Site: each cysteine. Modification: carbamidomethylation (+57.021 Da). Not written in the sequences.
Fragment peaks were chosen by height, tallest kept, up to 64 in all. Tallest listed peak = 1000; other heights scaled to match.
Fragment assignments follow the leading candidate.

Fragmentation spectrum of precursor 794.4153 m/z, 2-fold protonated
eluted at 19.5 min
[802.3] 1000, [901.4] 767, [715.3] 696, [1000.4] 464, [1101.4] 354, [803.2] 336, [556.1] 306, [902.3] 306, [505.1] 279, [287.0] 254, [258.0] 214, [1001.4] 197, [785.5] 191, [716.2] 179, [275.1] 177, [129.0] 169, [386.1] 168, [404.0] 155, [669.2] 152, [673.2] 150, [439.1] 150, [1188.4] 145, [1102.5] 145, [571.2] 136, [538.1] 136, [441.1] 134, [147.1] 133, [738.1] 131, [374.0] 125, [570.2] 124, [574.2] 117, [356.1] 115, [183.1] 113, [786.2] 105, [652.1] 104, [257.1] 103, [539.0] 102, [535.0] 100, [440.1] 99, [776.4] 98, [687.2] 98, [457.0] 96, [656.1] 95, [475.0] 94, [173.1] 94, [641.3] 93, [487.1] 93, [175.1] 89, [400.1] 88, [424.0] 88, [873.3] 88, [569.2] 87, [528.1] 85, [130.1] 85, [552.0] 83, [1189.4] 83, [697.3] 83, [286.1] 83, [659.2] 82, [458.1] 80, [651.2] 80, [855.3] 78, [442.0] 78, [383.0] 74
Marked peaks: 147.1 -> y1 | 258.0 -> a3 or y2-NH3 | 275.1 -> y2 | 286.1 -> b3 | 383.0 -> b4-NH3 | 386.1 -> y3-H2O | 400.1 -> b4 | 404.0 -> y3 | 487.1 -> b5 | 505.1 -> y4 | 570.2 -> b6-H2O | 571.2 -> b6-NH3 | 659.2 -> a7 | 669.2 -> b7-H2O | 687.2 -> b7 | 697.3 -> y6-H2O | 715.3 -> y6 | 716.2 -> y6+i | 785.5 -> precursor-H2O²⁺ | 786.2 -> b8 | 802.3 -> y7 | 803.2 -> y7+i | 855.3 -> b9-H2O | 873.3 -> b9 | 901.4 -> y8 | 902.3 -> y8+i | 1000.4 -> y9 | 1001.4 -> y9+i | 1101.4 -> y10 | 1102.5 -> y10+i | 1188.4 -> y11 | 1189.4 -> y11+i
ID: IN[Deamidated]GNSTVVSPLTEQK
ID confidence: 0.98
Other contenders: none found
PTMs: deamidation on N2
Elemental formula: C67H114N18O26
Theoretical neutral mass: 1586.8152 Da
Error: +0.6 ppm
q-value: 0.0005
Organism: Drosophila melanogaster
Stretches of unproven order: I1-G3, P10-L11

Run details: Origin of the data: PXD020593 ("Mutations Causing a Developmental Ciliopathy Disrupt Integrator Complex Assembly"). Species listed for the study: Drosophila melanogaster and Homo sapiens. Experimental condition: strain: S2. Digestion: trypsin. Run on Orbitrap Fusion. Low-resolution MS/MS; allow 0.5 m/z on fragment masses.